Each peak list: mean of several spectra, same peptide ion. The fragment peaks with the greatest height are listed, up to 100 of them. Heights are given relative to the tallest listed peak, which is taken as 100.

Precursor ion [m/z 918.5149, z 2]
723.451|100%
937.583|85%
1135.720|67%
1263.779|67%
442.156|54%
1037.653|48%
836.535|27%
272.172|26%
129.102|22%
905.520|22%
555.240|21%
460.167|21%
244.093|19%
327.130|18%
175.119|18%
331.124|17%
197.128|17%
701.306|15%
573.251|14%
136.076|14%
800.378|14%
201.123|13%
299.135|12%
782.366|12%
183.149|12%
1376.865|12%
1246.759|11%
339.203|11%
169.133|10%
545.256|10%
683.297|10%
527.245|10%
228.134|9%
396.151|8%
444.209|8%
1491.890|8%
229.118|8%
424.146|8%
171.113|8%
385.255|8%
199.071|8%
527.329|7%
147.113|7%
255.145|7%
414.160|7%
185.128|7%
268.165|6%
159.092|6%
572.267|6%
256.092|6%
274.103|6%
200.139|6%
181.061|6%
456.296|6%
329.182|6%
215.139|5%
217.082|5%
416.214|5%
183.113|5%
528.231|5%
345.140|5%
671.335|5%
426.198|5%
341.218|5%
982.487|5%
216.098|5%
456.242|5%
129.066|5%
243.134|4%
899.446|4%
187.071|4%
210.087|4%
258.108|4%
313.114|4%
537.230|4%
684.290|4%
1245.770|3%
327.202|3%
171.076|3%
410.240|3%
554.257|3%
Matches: {"ESGADIQVVTLPVAAIPR": "very high"}
PTMs: none | Chemical formula: C81H138N22O26 | Monoisotopic mass: 1835.0153 Da | Matched intensity: 77% | Bond coverage: 15 of 17 | Protein's organism: Escherichia coli | Order taken from the database: E1-S2, P12-V13
Fragment assignments: 129.066 [internal-GA]; 169.133 [internal-PV-CO]; 171.113 [internal-VA]; 175.119 [y(1)+]; 183.113 [internal-VT-H2O]; 185.128 [internal-AI]; 187.071 [internal-AD]; 197.128 [internal-PV]; 199.071 [b(2)-H2O+]; 200.139 [internal-QV-CO]; 201.123 [internal-VT]; 215.139 [internal-TL]; 216.098 [internal-SGA]; 217.082 [b(2)+]; 228.134 [internal-QV]; 229.118 [internal-DI]; 244.093 [internal-GAD]; 255.145 [y(2)-NH3+]; 256.092 [b(3)-H2O+]; 268.165 [internal-PVA]; 272.172 [y(2)+]; 274.103 [b(3)+]; 327.130 [b(4)-H2O+]; 327.202 [internal-QVV]; 331.124 [internal-SGAD]; 339.203 [internal-PVAA]; 341.218 [internal-IQV]; 345.140 [b(4)+]; 385.255 [y(3)+]; 442.156 [b(5)-H2O+]; 456.242 [internal-DIQV]; 456.296 [y(4)+]; 460.167 [b(5)+]; 527.329 [y(5)+]; 545.256 [a(6)+]; 555.240 [b(6)-H2O+]; 573.251 [b(6)+]; 683.297 [b(7)-H2O+]; 684.290 [b(7)-H2O+ iso1]; 701.306 [b(7)+]; 723.451 [y(7)+]; 782.366 [b(8)-H2O+]; 800.378 [b(8)+]; 836.535 [y(8)+]; 899.446 [b(9)+]; 937.583 [y(9)+]; 982.487 [b(10)-H2O+]; 1135.720 [y(11)+]; 1245.770 [y(12)-H2O+]; 1246.759 [y(12)-NH3+]; 1263.779 [y(12)+]; 1376.865 [y(13)+]; 1491.890 [y(14)+]

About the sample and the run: Source organism: Escherichia coli. These are HCD spectra.